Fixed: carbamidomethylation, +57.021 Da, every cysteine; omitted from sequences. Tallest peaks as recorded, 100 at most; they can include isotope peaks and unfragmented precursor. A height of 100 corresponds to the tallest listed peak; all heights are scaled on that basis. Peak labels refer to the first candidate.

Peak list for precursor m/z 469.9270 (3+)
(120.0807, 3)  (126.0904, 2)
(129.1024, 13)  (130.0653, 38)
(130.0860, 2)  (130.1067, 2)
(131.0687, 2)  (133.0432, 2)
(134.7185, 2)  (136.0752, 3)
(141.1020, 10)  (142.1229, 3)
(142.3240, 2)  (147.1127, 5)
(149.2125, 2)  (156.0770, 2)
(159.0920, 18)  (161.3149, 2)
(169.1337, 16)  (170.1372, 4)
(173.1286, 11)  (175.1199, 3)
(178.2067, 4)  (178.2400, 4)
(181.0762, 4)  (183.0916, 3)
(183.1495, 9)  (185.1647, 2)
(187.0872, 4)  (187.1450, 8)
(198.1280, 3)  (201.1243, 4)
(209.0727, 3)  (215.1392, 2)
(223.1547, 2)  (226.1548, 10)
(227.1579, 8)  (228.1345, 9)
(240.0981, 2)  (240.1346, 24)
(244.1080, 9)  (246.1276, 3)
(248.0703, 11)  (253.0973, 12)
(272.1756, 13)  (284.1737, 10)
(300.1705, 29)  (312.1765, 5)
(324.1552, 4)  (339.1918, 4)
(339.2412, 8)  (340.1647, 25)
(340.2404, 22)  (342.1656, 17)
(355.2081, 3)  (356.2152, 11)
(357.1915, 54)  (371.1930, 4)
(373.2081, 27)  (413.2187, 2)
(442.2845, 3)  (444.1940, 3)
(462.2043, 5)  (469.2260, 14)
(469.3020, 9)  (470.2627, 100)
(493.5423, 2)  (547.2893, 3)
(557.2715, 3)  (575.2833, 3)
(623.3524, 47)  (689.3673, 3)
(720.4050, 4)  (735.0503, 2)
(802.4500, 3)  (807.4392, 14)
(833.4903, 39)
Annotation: 147.1127 y1 +K, 284.1737 y2 +H, 413.2187 y3 +E, 623.3524 y5 +PL, 312.1765 y5^2+, 833.4903 y7 +PL, 215.1392 b2 +LT, 462.2043 b4 +SC, 575.2833 b5 +I, 129.1024 y1-18, 130.0860 y1-17, 444.1940 b4-18, 557.2715 b5-18, 187.1450 a2, 547.2893 a5, 133.0432 Imm-C(cam), 130.1067 y1-18 M+1
Plausible peptides: {"LTSCIPLPLEHK": 0.99}
Chemical formula: C63H106N16O18S; Calculated mass: 1406.7592 Da; Share of listed intensity explained: 20%; Backbone bonds with an ion: 7 of 11; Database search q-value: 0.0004; Organism: Trichoplusia ni

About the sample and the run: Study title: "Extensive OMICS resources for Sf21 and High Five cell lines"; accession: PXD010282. Species listed for the study: Spodoptera frugiperda and Trichoplusia ni. Sample details: strain: High Five; material: cells; extract: tryptic peptides, high pH reversed-phase prefractionated; method: MaxQuant Andromeda peak list, HCD FTMS. Protease used: trypsin. Fragment peaks have been charge-reduced to 1+ wherever their charge could be determined.